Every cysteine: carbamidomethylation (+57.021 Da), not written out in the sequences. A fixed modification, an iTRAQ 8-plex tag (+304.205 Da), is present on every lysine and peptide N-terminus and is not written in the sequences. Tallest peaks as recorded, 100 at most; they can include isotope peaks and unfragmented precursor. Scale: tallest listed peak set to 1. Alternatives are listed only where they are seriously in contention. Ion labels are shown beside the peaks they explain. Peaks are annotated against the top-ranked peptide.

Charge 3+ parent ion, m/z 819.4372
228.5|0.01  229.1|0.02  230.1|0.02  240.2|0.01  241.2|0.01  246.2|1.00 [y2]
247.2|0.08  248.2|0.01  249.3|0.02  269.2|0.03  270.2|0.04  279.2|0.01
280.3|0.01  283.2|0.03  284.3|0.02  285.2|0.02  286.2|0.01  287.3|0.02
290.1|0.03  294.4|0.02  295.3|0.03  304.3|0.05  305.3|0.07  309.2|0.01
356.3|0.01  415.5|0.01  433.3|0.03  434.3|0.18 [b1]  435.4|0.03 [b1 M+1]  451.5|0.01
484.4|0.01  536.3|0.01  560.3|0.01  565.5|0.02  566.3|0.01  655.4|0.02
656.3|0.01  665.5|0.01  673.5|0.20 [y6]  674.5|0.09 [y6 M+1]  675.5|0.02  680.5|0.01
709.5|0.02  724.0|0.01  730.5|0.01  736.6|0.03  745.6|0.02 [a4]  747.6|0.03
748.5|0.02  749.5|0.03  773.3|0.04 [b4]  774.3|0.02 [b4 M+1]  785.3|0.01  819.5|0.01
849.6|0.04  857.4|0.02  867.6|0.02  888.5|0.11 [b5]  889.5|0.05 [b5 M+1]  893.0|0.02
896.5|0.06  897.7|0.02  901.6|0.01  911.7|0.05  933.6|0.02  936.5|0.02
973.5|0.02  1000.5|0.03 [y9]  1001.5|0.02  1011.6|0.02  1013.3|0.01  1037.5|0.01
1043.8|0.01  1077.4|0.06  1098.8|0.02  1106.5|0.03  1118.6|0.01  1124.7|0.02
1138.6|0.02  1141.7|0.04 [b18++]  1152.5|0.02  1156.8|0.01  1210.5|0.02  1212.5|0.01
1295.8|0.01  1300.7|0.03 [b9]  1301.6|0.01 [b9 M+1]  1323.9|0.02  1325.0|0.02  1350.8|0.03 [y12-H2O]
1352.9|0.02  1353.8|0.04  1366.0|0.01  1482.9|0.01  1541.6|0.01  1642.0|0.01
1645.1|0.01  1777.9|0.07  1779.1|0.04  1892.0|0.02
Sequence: EPIEDLSPDRVLDLQADAR
Conf.: 0.99
Could also be: nothing close
Molecular formula: C98[13C]7H174N29[15N]O37 | Monoisotopic mass: 2455.2861 Da | Precursor error: +1.5 ppm | Bonds covered: 8 of 18 | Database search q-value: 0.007

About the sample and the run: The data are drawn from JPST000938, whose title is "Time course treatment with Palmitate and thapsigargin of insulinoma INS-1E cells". Species: Rattus rattus. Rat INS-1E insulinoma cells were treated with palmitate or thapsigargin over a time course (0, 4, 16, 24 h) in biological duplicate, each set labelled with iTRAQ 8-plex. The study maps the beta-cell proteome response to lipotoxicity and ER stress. The sample: material: INS-1E insulinoma cells; strain: INS-1E. Enzymatic digestion was performed using trypsin. Acquired on LTQ Orbitrap Velos with CID. Expect fragment mass errors of up to 0.5 m/z.